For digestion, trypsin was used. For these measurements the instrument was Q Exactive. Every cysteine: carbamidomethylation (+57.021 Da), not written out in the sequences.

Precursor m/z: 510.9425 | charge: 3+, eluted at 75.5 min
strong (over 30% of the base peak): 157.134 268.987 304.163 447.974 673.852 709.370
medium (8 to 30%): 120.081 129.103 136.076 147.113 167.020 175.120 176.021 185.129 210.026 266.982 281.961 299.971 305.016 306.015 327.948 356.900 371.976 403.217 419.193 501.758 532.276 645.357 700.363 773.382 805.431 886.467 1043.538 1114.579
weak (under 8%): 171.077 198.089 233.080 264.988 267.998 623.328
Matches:
* IATSRDELIIDER (50%)
* IATSRDELILDER (50%)
I/L variants: identical fragment masses.
Precursor neutral mass: 1529.806 Da
Annotated peaks for the leading candidate:
* 175.12 = y1 +R
* 304.16 = y2 +E
* 419.19 = y3 +D
* 532.28 = y4 +I
* 645.36 = y5 +I
* 501.76 = y8^2 +DEL
* 623.33 = y10^2 +SR
* 673.85 = y11^2 +T
* 709.37 = y12^2 +A
* 185.13 = b2 +IA
* 773.38 = b7
* 886.47 = b8 +L
* 700.36 = y12-18^2
* 157.13 = a2